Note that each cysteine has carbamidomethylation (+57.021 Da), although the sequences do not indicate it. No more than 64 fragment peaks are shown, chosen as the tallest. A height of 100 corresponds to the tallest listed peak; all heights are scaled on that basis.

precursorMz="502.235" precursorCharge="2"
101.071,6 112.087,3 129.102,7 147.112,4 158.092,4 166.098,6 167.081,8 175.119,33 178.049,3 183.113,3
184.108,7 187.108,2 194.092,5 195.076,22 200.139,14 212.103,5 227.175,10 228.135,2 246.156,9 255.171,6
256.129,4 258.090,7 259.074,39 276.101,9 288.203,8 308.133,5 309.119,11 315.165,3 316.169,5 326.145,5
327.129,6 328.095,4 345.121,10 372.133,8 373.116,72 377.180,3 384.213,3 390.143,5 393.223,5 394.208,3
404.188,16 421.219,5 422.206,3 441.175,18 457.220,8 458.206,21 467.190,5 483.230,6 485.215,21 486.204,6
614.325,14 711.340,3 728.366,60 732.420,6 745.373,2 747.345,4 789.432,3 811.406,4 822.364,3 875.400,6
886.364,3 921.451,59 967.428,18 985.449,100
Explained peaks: 175.119 y(1) | 404.188 y(4) | 614.325 y(6) | 728.366 y(7) | 875.400 y(8) | 276.101 b(2) | 390.143 b(3) | 158.092 y(1)-NH3 | 483.230 y(5)-H2O | 711.340 y(7)-NH3 | 811.406 y(8)-CH4SO | 212.103 b(2)-CH4SO | 258.090 b(2)-H2O | 259.074 b(2)-NH3 | 326.145 b(3)-CH4SO | 372.133 b(3)-H2O | 373.116 b(3)-NH3 | 485.215 b(4)-H2O | 486.204 b(4)-NH3 | 101.071 a(1) | 200.139 int NI-CO | 228.135 int NI | 327.129 int PGGD | 112.087 Imm-R-NH3
Sequence: QM[Oxidation]NIPGGDR [0.99]
PTMs: oxidation on M2
Molecular formula: C39H66N14O15S
Bonds covered: 5 of 8
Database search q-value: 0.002
Neutral mass: 1002.455 Da
Stretches of unproven order: I4-P5, G6-D8

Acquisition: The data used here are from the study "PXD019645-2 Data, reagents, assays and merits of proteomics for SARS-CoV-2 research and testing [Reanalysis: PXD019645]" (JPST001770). Digestion was done with trypsin. The peptides were measured on Orbitrap Fusion Lumos.